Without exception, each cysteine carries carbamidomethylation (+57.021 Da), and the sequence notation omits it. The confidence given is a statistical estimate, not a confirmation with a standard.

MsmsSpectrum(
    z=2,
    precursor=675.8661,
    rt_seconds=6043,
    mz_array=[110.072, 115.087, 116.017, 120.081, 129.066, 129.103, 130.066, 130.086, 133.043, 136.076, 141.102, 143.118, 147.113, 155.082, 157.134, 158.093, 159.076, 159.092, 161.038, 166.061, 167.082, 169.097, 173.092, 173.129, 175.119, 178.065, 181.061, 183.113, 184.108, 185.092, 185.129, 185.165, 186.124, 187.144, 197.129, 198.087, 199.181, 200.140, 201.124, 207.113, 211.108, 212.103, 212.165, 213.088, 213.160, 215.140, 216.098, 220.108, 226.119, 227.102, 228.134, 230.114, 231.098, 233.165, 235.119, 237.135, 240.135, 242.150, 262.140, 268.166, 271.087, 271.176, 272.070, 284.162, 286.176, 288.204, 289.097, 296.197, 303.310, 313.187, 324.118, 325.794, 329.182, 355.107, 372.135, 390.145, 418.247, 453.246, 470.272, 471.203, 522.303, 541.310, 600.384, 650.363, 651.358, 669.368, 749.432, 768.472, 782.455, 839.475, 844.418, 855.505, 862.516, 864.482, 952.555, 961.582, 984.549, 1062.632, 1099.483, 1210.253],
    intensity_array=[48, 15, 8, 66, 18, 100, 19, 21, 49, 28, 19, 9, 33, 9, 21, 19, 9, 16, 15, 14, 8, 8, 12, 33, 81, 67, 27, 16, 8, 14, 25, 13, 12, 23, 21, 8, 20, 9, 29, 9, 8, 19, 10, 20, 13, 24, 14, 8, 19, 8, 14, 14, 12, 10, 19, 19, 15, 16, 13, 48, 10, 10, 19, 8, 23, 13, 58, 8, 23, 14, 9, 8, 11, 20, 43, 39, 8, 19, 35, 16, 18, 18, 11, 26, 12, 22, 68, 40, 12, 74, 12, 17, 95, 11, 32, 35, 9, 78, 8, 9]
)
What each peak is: 120.08: immonium F, 133.04: a1, 158.09: y1-NH3, 175.12: y1, 271.09: b2-H2O, 271.18: y2-NH3, 272.07: b2-NH3, 288.20: y2, 289.10: b2, 329.18: int QTV, 372.14: b3-H2O, 390.15: b3, 418.25: y3-NH3, 471.20: b4-H2O, 522.30: y4, 650.36: y5, 749.43: y6, 862.52: y7, 961.58: y8, 1062.63: y9
Best match: CQTVIVQSFLR, probability 99%
Modifications: only the fixed ones
Calculated mass: 1349.7126 Da
Precursor mass error: +3.8 ppm
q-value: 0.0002
Protein: PCI domain-containing protein 2 (Pcid2, Q8BFV2)
Protein's organism: Mus musculus
Measured neutral mass: 1349.718 Da
Stretches of unproven order: C1-Q2, S8-F9

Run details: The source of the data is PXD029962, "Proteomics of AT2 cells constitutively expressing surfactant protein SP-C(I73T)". Organism: Mus musculus. Sample details: strain: C57BL/6J; material: isolated lung alveolar type 2 cells; genotype: Sftpc I73T knock-in with Emc3 deletion in AT2 cells (I73T/CreERT;Emc3 flox/flox). Digestion: trypsin. Precursors were fragmented using HCD; instrument: Q Exactive HF.